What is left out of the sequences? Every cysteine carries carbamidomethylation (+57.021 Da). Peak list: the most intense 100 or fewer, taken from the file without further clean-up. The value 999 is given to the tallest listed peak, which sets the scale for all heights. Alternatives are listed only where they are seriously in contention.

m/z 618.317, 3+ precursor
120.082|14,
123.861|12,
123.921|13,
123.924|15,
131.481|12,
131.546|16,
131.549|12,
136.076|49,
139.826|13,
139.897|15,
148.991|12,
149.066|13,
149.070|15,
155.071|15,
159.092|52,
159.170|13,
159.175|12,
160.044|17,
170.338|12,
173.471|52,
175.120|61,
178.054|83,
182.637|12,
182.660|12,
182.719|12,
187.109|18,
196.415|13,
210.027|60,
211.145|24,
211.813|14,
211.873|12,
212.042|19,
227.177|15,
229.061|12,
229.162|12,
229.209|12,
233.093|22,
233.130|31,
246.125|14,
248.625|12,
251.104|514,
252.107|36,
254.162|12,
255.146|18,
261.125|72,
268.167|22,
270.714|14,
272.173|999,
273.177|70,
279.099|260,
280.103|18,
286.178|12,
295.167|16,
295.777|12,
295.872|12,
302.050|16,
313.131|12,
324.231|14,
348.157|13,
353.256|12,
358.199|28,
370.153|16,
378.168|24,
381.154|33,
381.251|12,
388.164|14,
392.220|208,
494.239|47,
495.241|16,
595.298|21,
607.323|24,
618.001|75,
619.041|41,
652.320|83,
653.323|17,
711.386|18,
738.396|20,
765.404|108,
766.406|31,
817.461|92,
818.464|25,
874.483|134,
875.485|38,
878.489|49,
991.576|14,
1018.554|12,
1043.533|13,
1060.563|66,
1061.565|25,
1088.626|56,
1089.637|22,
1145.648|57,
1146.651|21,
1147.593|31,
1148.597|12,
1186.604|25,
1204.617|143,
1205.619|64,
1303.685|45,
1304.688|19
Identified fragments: 175.120 [y_1], 272.173 [y_2], 595.298 [y_5], 652.320 [y_6], 765.404 [y_7], 878.489 [y_8], 991.576 [y_9], 1088.626 [y_10], 1145.648 [y_11], 738.396 [y_14(2+)], 279.099 [b_2], 378.168 [b_3], 254.162 [y_2-H2O], 255.146 [y_2-NH3], 251.104 [a_2], 211.145 [int. PL], 227.177 [int. LI], 268.167 [int. GPL], 324.231 [int. PLI], 381.154 [int. GHAD], 381.251 [int. GPLI], 388.164 [int. GSWG], 136.076 [Y immonium], 159.092 [W immonium], 252.107 [a_2 M+1], 273.177 [y_2 M+1], 280.103 [b_2 M+1], 653.323 [y_6 M+1], 766.406 [y_7 M+1], 1089.637 [y_10 M+1], 1146.651 [y_11 M+1]
Best candidate: DYVGSWGPLILGHADPR (very high)
PTMs: none
Elemental formula: C85H125N23O24
Calculated mass: 1851.9268 Da
Intensity explained: 57%
Backbone bonds with an ion: 11 of 16
Organism: Kuenenia stuttgartiensis
Measured neutral mass: 1851.929 Da
Residues whose order the peaks leave open: D1-Y2, G4-W6, H13-D15

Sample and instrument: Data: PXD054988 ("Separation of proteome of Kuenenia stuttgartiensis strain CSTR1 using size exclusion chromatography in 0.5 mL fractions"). The sample is from Candidatus Kuenenia stuttgartensis. Cell extract of the anammox bacterium Kuenenia stuttgartiensis strain CSTR1 was separated by size exclusion chromatography into 0.5 mL fractions. Each fraction and the crude extract were analysed by shotgun proteomics to map protein elution profiles. Sample conditions: run type: fraction series; strain: CSTR1; material: cell extract; extract: size exclusion fraction F17 (0.5 mL); fraction: F17. Proteins were cut into peptides with trypsin. Acquisition: HCD on Orbitrap Fusion.